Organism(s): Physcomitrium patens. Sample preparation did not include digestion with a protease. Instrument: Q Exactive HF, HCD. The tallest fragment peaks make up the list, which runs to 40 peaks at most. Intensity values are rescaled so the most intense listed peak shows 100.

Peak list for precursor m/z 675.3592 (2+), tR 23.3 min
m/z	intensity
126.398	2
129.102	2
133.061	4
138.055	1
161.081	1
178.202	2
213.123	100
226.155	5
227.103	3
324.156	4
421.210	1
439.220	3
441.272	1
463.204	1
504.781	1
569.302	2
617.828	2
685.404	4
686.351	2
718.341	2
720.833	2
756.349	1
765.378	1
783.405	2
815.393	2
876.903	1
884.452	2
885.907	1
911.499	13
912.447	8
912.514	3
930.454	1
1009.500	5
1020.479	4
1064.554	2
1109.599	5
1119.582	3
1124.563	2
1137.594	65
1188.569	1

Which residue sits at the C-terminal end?
That is proline (P).

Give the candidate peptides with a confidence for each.
KPPPPPAPEPEPP
How sure: 99%

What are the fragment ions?
- y2, 213.123
- b2, 226.155
- internal-PE, 227.103
- y3-H2O, 324.156
- y4-H2O, 421.210
- y4, 439.220
- b10^2+, 504.781
- b11^2+, 569.302
- b12^2+, 617.828
- b7, 685.404
- y7-H2O, 718.341
- y8-H2O, 815.393
- b9, 911.499
- y9-H2O, 912.447
- y9, 930.454
- y10-H2O, 1009.500
- a11, 1109.599
- b11-H2O, 1119.582
- y11, 1124.563
- b11, 1137.594

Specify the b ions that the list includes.
b2, b7, b9, b10, b11 and b12.

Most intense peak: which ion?
m/z 213.123 is assigned as y2, that is, the last 2 residues (PP), charge 1+.

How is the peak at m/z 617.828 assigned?
m/z 617.828: b12^2+, the first 12 residues (KPPPPPAPEPEP), charge 2+.

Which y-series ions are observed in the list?
y2, y4, y9 and y11.